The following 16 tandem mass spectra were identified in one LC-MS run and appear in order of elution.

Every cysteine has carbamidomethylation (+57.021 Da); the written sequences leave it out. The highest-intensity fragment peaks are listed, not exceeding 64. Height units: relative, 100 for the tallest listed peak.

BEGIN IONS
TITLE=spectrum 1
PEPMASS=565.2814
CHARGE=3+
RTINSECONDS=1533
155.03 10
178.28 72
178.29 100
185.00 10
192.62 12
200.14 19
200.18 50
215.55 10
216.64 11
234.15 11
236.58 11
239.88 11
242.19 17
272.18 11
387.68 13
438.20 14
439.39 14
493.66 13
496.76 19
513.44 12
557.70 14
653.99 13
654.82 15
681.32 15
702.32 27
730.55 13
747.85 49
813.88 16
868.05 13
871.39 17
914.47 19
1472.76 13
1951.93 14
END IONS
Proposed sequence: AKDAAGHELVYTGM[+15.9949]SK, very likely, 90%
Calculated mass: 1692.8141 Da; Explained intensity: 25%; Bonds covered: 6 of 15; Order not shown by the fragments: A1-K2, D3-A4, A5-E8, L9-V10, Y11-T12, G13-M14, S15-K16
Fragment matches: {"y2+ +SK": 234.15, "y4+ +GM[+15.9949]": 438.20, "y6+ +YT": 702.32, "y8+ +LV": 914.47, "y12++": 654.82, "y14++ +DA": 747.85, "b2+ +AK": 200.14, "b10++": 496.76}

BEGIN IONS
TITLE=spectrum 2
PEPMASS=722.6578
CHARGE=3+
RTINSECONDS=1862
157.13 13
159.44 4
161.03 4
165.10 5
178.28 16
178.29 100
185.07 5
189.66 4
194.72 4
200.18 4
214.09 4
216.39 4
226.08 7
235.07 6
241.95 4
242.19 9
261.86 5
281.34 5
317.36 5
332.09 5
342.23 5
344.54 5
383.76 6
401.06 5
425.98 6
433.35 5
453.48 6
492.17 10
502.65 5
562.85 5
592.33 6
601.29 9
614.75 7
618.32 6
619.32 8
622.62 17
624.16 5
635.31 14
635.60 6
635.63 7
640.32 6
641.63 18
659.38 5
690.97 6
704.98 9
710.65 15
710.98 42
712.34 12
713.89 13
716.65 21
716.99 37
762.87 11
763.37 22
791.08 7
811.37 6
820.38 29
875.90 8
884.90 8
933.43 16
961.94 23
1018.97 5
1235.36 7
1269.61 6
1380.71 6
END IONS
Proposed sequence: ENGPEDTTQDDDM[+15.9949]KQSIVK, very likely, 90%
Calculated mass: 2164.9430 Da; Explained intensity: 31%; Bonds covered: 7 of 18; Order not shown by the fragments: T8-K19
Fragment matches: {"y12++": 712.34, "y13++ +T": 762.87, "y14++ +D": 820.38, "y15++ +E": 884.90, "y16++ +P": 933.43, "y16+++": 622.62, "y17++ +G": 961.94, "y17+++": 641.63, "y18++ +N": 1018.97, "y14-H2O++": 811.37, "y15-H2O++": 875.90, "b2-H2O+": 226.08, "p-H2O+++": 716.65, "p-NH3+++": 716.99}

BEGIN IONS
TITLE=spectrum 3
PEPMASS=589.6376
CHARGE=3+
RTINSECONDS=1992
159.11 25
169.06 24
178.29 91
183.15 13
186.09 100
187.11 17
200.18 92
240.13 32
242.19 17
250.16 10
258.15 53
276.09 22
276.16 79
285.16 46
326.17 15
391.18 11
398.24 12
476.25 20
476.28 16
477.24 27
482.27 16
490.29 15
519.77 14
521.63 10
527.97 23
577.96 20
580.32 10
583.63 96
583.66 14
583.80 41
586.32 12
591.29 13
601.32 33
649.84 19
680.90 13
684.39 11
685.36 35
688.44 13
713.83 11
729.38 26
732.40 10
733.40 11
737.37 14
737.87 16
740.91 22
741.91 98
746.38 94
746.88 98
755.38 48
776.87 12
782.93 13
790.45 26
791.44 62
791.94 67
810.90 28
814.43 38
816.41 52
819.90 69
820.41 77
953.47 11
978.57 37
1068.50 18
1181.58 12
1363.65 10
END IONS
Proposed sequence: KEGATVLDHSGAPLDEK, near certain, 99%
Calculated mass: 1765.8846 Da; Explained intensity: 50%; Bonds covered: 11 of 16; Order not shown by the fragments: G3-V6, G11-A12, P13-L14
Fragment matches: {"y2+ +EK": 276.16, "y3+ +D": 391.18, "y5+ +PL": 601.32, "y7+ +GA": 729.38, "y8+ +S": 816.41, "y9+ +H": 953.47, "y9++": 477.24, "y10+ +D": 1068.50, "y11+ +L": 1181.58, "y11++": 591.29, "y15++": 755.38, "y16++ +E": 819.90, "b2+ +KE": 258.15, "b6+": 586.32, "b8+ +LD": 814.43, "b9++ +H": 476.25, "b10++ +S": 519.77, "b12++ +GA": 583.80, "b15++ +PLD": 746.38, "b16++ +E": 810.90, "b2-H2O+": 240.13, "b15-H2O++": 737.37, "b15-NH3++": 737.87, "p-H2O+++": 583.63, "int(PLD)": 326.17, "b15++ M+1": 746.88, "y16++ M+1": 820.41}

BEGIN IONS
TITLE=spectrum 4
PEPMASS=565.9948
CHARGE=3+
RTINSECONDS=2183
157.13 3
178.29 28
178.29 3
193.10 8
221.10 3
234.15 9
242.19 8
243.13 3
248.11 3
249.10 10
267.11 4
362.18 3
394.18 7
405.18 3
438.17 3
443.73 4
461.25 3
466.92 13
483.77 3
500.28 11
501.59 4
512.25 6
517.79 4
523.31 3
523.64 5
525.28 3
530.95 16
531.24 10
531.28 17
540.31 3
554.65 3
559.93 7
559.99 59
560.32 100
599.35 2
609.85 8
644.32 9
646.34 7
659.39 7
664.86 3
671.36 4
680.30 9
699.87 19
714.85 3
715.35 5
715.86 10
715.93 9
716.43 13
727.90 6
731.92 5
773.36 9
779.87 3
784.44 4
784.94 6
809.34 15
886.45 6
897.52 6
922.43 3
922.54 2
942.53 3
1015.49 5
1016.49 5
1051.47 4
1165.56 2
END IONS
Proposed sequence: QHLVALHGQIVPQQK, near certain, 99%
Calculated mass: 1694.9580 Da; Explained intensity: 45%; Bonds covered: 8 of 14; Order not shown by the fragments: A5-L6, G8-I10, P12-K15
Fragment matches: {"y4+": 500.28, "y5+ +V": 599.35, "y8+ +GQI": 897.52, "y9++ +H": 517.79, "y11++ +AL": 609.85, "y12++ +V": 659.39, "y13++ +L": 715.93, "y14+++ +H": 523.31, "b2-H2O+": 248.11, "b2-NH3+": 249.10, "b3-NH3+": 362.18, "b4-NH3+": 461.25, "b9-H2O++": 483.77, "b10-H2O++": 540.31, "p-H2O+++": 559.99, "p-NH3+++": 560.32, "y14+++ M+1": 523.64, "y13++ M+1": 716.43}

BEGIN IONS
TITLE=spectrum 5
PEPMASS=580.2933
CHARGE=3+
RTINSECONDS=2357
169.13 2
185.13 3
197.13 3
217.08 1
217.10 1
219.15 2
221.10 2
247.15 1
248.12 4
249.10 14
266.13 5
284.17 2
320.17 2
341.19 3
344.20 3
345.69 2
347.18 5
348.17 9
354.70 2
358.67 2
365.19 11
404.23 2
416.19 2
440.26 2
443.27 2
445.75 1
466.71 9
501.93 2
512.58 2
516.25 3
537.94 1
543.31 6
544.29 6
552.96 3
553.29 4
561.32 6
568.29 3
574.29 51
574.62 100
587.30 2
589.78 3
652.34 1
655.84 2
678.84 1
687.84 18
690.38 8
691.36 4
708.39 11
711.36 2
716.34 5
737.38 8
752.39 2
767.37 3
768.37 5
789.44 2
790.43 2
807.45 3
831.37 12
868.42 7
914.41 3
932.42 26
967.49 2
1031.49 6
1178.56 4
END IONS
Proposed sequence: QHVPVFVTDEM[+15.9949]VGHK, near certain, 99%
Calculated mass: 1737.8508 Da; Explained intensity: 92%; Bonds covered: 11 of 14; Order not shown by the fragments: Q1-H2, P4-V5, H14-K15
Fragment matches: {"y2+ +HK": 284.17, "y3+ +G": 341.19, "y4+ +V": 440.26, "y5+ +M[+15.9949]": 587.30, "y6+ +E": 716.34, "y6++": 358.67, "y7+ +D": 831.37, "y7++": 416.19, "y8+ +T": 932.42, "y8++": 466.71, "y9+ +V": 1031.49, "y9++": 516.25, "y10+ +F": 1178.56, "y10++": 589.78, "y12++ +PV": 687.84, "y13++ +V": 737.38, "b2+ +QH": 266.13, "b3+ +V": 365.19, "b5+ +PV": 561.32, "b6+ +F": 708.39, "b6++": 354.70, "b7+ +V": 807.45, "b7++": 404.23, "y6-CH4SO+": 652.34, "y7-CH4SO+": 767.37, "y8-CH4SO+": 868.42, "y8-H2O+": 914.41, "y9-CH4SO+": 967.49, "y12-CH4SO++": 655.84, "y12-H2O++": 678.84, "b2-H2O+": 248.12, "b2-NH3+": 249.10, "b3-H2O+": 347.18, "b3-NH3+": 348.17, "b5-H2O+": 543.31, "b5-NH3+": 544.29, "b6-H2O+": 690.38, "b6-NH3+": 691.36, "b6-H2O++": 345.69, "b7-H2O+": 789.44, "b7-NH3+": 790.43, "b8-H2O++": 445.75, "p-H2O+++": 574.29, "p-NH3+++": 574.62, "int(VP-CO)": 169.13, "int(VP)": 197.13, "int(TD)": 217.08, "int(VF-CO)": 219.15, "int(VF)": 247.15, "int(PVF)": 344.20, "int(VPVF)": 443.27}

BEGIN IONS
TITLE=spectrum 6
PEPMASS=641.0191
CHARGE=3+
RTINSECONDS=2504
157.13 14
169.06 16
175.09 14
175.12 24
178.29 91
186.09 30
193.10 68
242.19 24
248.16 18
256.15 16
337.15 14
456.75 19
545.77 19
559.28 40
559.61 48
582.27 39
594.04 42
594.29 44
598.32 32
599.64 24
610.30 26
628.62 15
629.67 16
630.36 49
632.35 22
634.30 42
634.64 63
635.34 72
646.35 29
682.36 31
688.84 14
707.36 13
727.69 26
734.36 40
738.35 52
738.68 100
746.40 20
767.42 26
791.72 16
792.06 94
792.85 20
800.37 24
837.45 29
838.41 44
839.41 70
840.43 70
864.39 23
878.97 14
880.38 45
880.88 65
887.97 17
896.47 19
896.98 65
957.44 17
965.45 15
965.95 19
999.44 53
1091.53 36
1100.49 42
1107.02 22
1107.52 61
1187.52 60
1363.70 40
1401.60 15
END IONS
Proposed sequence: KLGMKPGEAIEHPWVTK, near certain, 99%
Calculated mass: 1920.0291 Da; Explained intensity: 25%; Bonds covered: 10 of 16; Order not shown by the fragments: G3-M4, P6-A9, P13-V15
Fragment matches: {"y2+ +TK": 248.16, "y5+ +PWV": 630.36, "y6+ +H": 767.42, "y7+ +E": 896.47, "y12+": 1363.70, "y12++": 682.36, "y13++ +K": 746.40, "y15++ +GM": 840.43, "y16++ +L": 896.98, "y16+++": 598.32, "b2+ +KL": 242.19, "b9++": 456.75, "b12++ +IEH": 646.35, "b15++ +PWV": 837.45, "b16++ +T": 887.97, "b16-H2O++": 878.97, "p-NH3+++": 635.34}

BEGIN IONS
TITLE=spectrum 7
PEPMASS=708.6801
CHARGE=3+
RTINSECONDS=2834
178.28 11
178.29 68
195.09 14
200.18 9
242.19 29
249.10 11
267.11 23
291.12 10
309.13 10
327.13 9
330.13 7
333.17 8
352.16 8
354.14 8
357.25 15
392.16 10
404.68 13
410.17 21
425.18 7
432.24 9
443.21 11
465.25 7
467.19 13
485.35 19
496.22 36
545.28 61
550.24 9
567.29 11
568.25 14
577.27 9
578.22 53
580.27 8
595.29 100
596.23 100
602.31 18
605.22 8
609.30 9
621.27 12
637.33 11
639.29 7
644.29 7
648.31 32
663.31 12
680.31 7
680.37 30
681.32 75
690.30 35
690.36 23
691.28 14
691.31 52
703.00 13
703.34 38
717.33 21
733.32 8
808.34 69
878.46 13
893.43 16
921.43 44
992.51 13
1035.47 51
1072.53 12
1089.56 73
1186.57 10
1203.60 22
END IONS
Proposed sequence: RFGATDCINPNDYDKPIK, near certain, 99%
Calculated mass: 2123.0106 Da; Explained intensity: 37%; Bonds covered: 9 of 17; Order not shown by the fragments: R1-A4, T5-D6, D12-D14, P16-K18
Fragment matches: {"y3+ +PIK": 357.25, "y4+ +K": 485.35, "y7+ +DYD": 878.46, "y8+ +N": 992.51, "y9+ +P": 1089.56, "y9++": 545.28, "y10+ +N": 1203.60, "y10++": 602.31, "b4+": 432.24, "b6+ +TD": 648.31, "b7+ +C": 808.34, "b7++": 404.68, "b8+ +I": 921.43, "b9+ +N": 1035.47, "y2-H2O+": 242.19, "y9-NH3+": 1072.53, "y10-NH3+": 1186.57, "a8+": 893.43, "p-NH3+++": 703.00, "int(PND)": 327.13, "int(PNDYD)": 605.22, "int(PNDYDK)": 733.32}

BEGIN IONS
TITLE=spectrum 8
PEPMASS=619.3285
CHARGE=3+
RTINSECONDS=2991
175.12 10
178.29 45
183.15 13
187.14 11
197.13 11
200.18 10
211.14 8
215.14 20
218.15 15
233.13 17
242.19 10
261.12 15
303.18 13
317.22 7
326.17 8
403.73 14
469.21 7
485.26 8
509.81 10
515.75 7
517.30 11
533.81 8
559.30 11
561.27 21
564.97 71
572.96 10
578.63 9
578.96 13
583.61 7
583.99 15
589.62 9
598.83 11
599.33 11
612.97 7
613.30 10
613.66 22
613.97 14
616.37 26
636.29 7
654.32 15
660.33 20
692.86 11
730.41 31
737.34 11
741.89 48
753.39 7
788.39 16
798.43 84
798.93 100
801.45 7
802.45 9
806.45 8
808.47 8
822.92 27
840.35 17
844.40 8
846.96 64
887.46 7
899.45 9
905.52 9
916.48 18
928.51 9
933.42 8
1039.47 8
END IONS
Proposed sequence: YPIVRPQDVQVEEQR, near certain, 99%
Calculated mass: 1854.9588 Da; Explained intensity: 48%; Bonds covered: 9 of 14; Order not shown by the fragments: V4-D8
Fragment matches: {"y1+ +R": 175.12, "y2+ +Q": 303.18, "y4+ +EE": 561.27, "y5+ +V": 660.33, "y6+ +Q": 788.39, "y7+ +V": 887.46, "y12++": 741.89, "y13++ +I": 798.43, "y14++ +P": 846.96, "y14+++": 564.97, "b2+ +YP": 261.12, "b8++": 485.26, "b10++ +VQ": 598.83, "a2+": 233.13, "p-NH3+++": 613.66, "b10++ M+1": 599.33, "y13++ M+1": 798.93}

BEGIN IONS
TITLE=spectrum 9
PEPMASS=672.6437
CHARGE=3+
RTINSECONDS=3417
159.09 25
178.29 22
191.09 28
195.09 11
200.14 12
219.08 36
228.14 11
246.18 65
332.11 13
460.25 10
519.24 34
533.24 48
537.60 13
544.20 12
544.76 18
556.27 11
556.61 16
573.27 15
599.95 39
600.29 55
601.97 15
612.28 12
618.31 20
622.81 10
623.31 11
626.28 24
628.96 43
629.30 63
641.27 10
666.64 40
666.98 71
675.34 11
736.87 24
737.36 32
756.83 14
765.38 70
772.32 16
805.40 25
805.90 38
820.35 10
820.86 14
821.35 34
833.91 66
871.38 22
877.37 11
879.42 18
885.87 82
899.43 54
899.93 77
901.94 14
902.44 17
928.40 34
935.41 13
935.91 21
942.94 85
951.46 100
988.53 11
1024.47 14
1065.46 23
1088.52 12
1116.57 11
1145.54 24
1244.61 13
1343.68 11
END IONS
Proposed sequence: MSMGHEVVGHWFNEEVK, near certain, 99%
Calculated mass: 2014.9030 Da; Explained intensity: 86%; Bonds covered: 16 of 16; Order not shown by the fragments: none
Fragment matches: {"y2+ +VK": 246.18, "y5+ +NEE": 618.31, "y6+ +F": 765.38, "y7+ +W": 951.46, "y8+ +H": 1088.52, "y8++": 544.76, "y9+ +G": 1145.54, "y9++": 573.27, "y10+ +V": 1244.61, "y10++": 622.81, "y11+ +V": 1343.68, "y12++ +E": 736.87, "y13++ +H": 805.40, "y14++ +G": 833.91, "y14+++": 556.27, "y15++ +M": 899.43, "y15+++": 599.95, "y16++ +S": 942.94, "y16+++": 628.96, "b2+ +MS": 219.08, "b5+ +MGH": 544.20, "b7+ +EV": 772.32, "b8+ +V": 871.38, "b9+ +G": 928.40, "b10+ +H": 1065.46, "b10++": 533.24, "b11++ +W": 626.28, "b13++ +FN": 756.83, "b14++ +E": 821.35, "b15++ +E": 885.87, "b16++ +V": 935.41, "b3-H2O+": 332.11, "b15-NH3++": 877.37, "a2+": 191.09, "p-H2O+++": 666.64, "p-NH3+++": 666.98, "int(GH)": 195.09, "Imm-W": 159.09, "y14+++ M+1": 556.61, "y15+++ M+1": 600.29, "y10++ M+1": 623.31, "y16+++ M+1": 629.30, "y12++ M+1": 737.36, "y13++ M+1": 805.90, "y15++ M+1": 899.93, "b16++ M+1": 935.91}

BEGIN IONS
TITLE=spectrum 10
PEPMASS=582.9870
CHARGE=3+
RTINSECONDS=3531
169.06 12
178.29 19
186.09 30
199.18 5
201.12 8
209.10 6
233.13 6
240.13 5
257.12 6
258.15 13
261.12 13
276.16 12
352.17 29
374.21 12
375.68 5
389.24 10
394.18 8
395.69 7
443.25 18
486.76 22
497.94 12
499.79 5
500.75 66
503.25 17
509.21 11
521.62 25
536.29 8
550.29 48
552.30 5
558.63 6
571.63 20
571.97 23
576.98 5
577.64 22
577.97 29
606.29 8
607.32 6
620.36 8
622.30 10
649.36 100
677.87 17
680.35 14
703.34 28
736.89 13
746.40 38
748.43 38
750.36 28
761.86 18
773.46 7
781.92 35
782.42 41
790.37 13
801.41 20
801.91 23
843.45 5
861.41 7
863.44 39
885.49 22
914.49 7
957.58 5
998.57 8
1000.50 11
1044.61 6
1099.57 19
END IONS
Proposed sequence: TKPVLSFLASPGGTSER, very likely, 90%
Calculated mass: 1745.9312 Da; Explained intensity: 10%; Bonds covered: 5 of 16; Order not shown by the fragments: T1-F7, G12-R17
Fragment matches: {"y6+": 606.29, "y7+ +P": 703.34, "y7++": 352.17, "y8+ +S": 790.37, "y8++": 395.69, "y9+ +A": 861.41, "b7+": 773.46, "b9+ +LA": 957.58, "b10+ +S": 1044.61, "p-H2O+++": 576.98}

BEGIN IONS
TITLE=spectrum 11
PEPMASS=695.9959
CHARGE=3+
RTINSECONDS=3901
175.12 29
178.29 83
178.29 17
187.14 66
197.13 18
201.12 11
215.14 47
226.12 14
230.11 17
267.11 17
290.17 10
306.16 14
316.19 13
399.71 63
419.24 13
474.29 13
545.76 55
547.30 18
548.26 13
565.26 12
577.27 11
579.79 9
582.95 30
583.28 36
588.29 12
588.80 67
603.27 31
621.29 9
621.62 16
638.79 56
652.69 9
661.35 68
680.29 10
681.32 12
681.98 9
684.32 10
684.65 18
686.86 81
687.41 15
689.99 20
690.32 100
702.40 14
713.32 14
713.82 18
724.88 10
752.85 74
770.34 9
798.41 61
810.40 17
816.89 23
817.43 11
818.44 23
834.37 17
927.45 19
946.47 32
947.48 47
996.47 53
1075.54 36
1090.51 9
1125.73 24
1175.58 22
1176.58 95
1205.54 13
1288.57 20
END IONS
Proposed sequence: [-17.0265]-QLDNKDIADYEHNQLMR, near certain, 99%
Calculated mass: 2084.9586 Da; Explained intensity: 52%; Bonds covered: 14 of 16; Order not shown by the fragments: Q1-L2, D6-I7
Fragment matches: {"y1+ +R": 175.12, "y2+ +M": 306.16, "y3+ +L": 419.24, "y4+ +Q": 547.30, "y5+ +N": 661.35, "y6+ +H": 798.41, "y6++": 399.71, "y7+ +E": 927.45, "y8+ +Y": 1090.51, "y8++": 545.76, "y9+ +D": 1205.54, "y9++": 603.27, "y10++ +A": 638.79, "y12++ +DI": 752.85, "y13++ +K": 816.89, "y14+++ +N": 582.95, "y15+++ +D": 621.29, "b7+": 810.40, "b9+ +AD": 996.47, "b11+ +YE": 1288.57, "b12++ +H": 713.32, "b13++ +N": 770.34, "b14++ +Q": 834.37, "b5-NH3+": 565.26, "b6-NH3+": 680.29, "a2+": 197.13, "p-H2O+++": 689.99, "p-NH3+++": 690.32, "int(EH)": 267.11, "y14+++ M+1": 583.28, "y15+++ M+1": 621.62, "b12++ M+1": 713.82}

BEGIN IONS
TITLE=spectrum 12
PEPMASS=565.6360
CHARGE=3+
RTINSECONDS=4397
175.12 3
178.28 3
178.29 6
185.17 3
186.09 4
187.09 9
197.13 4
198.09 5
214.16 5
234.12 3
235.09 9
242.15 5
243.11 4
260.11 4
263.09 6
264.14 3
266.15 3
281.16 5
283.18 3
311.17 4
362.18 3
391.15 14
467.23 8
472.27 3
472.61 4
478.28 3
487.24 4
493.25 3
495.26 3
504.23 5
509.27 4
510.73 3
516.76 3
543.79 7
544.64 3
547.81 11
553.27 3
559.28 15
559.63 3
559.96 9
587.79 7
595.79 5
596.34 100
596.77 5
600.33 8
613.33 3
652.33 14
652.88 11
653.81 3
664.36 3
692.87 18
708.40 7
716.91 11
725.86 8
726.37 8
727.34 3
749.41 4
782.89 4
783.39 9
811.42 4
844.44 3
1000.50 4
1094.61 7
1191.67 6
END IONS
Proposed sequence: MMQLPPWTSHVIVR, very likely, 90%
Calculated mass: 1693.8796 Da; Explained intensity: 49%; Bonds covered: 5 of 13; Order not shown by the fragments: P6-V13
Fragment matches: {"y1+ +R": 175.12, "y9+": 1094.61, "y9++": 547.81, "y10+ +P": 1191.67, "y10++": 596.34, "y11++ +L": 652.88, "y12++ +Q": 716.91, "y12+++": 478.28, "b2+ +MM": 263.09, "b3+ +Q": 391.15, "b4+ +L": 504.23, "y12-NH3++": 708.40, "b10-NH3++": 596.77, "a2+": 235.09, "p-H2O+++": 559.63, "p-NH3+++": 559.96, "int(QL-CO)": 214.16, "int(QL)": 242.15, "int(MQ)": 260.11}

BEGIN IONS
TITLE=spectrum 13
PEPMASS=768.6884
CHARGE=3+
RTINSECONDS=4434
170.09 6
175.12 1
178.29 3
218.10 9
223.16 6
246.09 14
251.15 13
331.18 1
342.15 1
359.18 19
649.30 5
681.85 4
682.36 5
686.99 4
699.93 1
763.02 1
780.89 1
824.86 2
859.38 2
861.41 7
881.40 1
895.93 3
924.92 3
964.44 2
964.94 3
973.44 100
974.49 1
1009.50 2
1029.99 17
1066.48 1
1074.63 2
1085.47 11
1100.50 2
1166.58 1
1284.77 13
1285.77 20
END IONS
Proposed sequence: NMLPSLYREDPEFYENMR, very likely, 90%
Calculated mass: 2303.0351 Da; Explained intensity: 68%; Bonds covered: 8 of 17; Order not shown by the fragments: N1-M2, Y7-D10, P11-E12, F13-M17
Fragment matches: {"y1+ +R": 175.12, "y6+": 859.38, "y8+ +PE": 1085.47, "y12++": 824.86, "y13++ +L": 881.40, "y14++ +S": 924.92, "y15++ +P": 973.44, "y15+++": 649.30, "y16++ +L": 1029.99, "y16+++": 686.99, "b2+ +NM": 246.09, "b3+ +L": 359.18, "y15-H2O++": 964.44, "y15-NH3++": 964.94, "b3-NH3+": 342.15, "a2+": 218.10, "a3+": 331.18, "p-NH3+++": 763.02}

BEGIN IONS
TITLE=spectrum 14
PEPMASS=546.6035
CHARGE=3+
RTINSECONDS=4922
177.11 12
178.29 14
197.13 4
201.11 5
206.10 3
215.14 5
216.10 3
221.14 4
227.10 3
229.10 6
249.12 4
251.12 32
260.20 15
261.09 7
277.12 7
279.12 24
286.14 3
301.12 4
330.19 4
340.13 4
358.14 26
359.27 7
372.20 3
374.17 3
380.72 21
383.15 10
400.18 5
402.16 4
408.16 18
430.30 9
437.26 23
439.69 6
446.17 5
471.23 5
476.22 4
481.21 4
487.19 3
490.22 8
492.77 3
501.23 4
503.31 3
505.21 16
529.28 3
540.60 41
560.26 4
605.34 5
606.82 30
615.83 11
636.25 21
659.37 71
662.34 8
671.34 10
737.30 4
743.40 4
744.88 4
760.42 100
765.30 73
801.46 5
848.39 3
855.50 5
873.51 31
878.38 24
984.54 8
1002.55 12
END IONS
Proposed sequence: MFEPMELTNDAVIK, near certain, 99%
Calculated mass: 1636.7841 Da; Explained intensity: 87%; Bonds covered: 10 of 13; Order not shown by the fragments: M1-F2, N9-D10, I13-K14
Fragment matches: {"y2+ +IK": 260.20, "y3+ +V": 359.27, "y4+ +A": 430.30, "y6+ +ND": 659.37, "y6++": 330.19, "y7+ +T": 760.42, "y7++": 380.72, "y8+ +L": 873.51, "y8++": 437.26, "y9+ +E": 1002.55, "y11++ +PM": 615.83, "b2+ +MF": 279.12, "b3+ +E": 408.16, "b4+ +P": 505.21, "b5+ +M": 636.25, "b6+ +E": 765.30, "b7+ +L": 878.38, "y7-NH3+": 743.40, "y7-NH3++": 372.20, "y8-H2O+": 855.50, "y9-H2O+": 984.54, "y9-H2O++": 492.77, "y11-H2O++": 606.82, "y12-H2O++": 671.34, "y13-H2O++": 744.88, "a2+": 251.12, "a6+": 737.30, "p-H2O+++": 540.60, "int(LT-H2O)": 197.13, "int(PM-CO)": 201.11, "int(LT)": 215.14, "int(TN)": 216.10, "int(EP)": 227.10, "int(PM)": 229.10, "int(FE-CO)": 249.12, "int(ME)": 261.09, "int(FE)": 277.12, "int(DAV)": 286.14, "int(NDA)": 301.12, "int(EPM-H2O)": 340.13, "int(EPM)": 358.14, "int(FEP)": 374.17, "int(NDAV)": 400.18, "int(TNDA)": 402.16, "int(PMEL)": 471.23, "int(EPME)": 487.19}

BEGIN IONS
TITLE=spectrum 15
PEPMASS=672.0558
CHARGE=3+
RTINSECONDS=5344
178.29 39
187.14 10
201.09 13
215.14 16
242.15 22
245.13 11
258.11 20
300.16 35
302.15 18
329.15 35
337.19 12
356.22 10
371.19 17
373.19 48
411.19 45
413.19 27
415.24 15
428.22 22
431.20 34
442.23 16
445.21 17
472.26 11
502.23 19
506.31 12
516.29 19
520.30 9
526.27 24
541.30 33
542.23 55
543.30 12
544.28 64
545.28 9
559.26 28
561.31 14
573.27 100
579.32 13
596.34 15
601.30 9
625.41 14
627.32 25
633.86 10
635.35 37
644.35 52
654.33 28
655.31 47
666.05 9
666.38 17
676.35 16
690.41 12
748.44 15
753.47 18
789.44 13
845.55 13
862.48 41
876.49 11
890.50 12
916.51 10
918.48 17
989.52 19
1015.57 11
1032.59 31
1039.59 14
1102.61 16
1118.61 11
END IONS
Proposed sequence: LREILQTQGLNIEALFR, near certain, 99%
Calculated mass: 2013.1371 Da; Explained intensity: 17%; Bonds covered: 8 of 16; Order not shown by the fragments: L1-L5, T7-Q8, A14-R17
Fragment matches: {"y4+": 506.31, "y5+ +E": 635.35, "y6+ +I": 748.44, "y7+ +N": 862.48, "y9+ +GL": 1032.59, "b5+": 625.41, "b6+ +Q": 753.47, "b9+ +TQG": 1039.59, "b9++": 520.30, "b11++ +LN": 633.86, "b12++ +I": 690.41, "p-H2O+++": 666.05, "p-NH3+++": 666.38}

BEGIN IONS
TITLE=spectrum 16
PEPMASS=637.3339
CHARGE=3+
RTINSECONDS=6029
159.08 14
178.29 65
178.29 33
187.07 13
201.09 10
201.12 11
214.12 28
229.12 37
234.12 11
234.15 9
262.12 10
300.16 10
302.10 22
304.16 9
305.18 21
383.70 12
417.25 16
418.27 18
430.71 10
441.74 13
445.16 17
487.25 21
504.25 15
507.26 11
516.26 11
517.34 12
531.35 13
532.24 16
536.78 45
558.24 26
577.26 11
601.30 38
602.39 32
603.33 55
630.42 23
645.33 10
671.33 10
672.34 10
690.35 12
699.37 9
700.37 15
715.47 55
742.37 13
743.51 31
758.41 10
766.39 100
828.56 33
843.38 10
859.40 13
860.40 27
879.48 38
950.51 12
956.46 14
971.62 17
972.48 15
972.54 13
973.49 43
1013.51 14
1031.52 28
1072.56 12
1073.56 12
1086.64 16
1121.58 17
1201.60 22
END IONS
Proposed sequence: EVSNFLVGNALYWIER, near certain, 99%
Calculated mass: 1908.9734 Da; Explained intensity: 28%; Bonds covered: 10 of 15; Order not shown by the fragments: E1-V2, S3-F5, G8-N9, E15-R16
Fragment matches: {"y2+ +ER": 304.16, "y3+ +I": 417.25, "y4+ +W": 603.33, "y5+ +Y": 766.39, "y5++": 383.70, "y6+ +L": 879.48, "y7+ +A": 950.51, "y9+ +GN": 1121.58, "b2+ +EV": 229.12, "b5+ +SNF": 577.26, "b6+ +L": 690.35, "b10+": 1031.52, "b6-H2O+": 672.34, "b10-H2O+": 1013.51, "a2+": 201.12}

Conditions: The sample was sourced from Escherichia coli. The sample was digested using trypsin. MS/MS on Orbitrap Fusion Lumos, fragmentation by HCD.